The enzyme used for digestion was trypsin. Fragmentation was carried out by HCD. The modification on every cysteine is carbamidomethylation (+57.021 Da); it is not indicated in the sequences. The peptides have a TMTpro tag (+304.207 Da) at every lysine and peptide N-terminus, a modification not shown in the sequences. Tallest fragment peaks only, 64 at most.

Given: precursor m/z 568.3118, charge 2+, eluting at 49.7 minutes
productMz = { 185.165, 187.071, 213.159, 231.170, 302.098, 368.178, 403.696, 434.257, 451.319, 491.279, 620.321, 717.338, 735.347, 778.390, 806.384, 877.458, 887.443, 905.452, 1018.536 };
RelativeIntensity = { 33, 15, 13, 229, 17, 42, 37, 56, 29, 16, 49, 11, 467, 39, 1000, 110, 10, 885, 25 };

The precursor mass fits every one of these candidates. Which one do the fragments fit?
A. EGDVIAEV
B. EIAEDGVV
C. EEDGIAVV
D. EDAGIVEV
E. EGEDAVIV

Answer: E
Totals of matched b and y ions: 3 for A, 2 for B, 3 for C, 3 for D and 8 for E.

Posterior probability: 99%
Annotation:
y2 +IV	231.170
b1 +E	434.257
b2 +G	491.279
b3 +E	620.321
b4 +D	735.347
b5 +A	806.384
b6 +V	905.452
b7 +I	1018.536
y2-H2O	213.159
b4-H2O	717.338
b6-H2O	887.443
a5	778.390
a6	877.458
internal GE	187.071
internal GED	302.098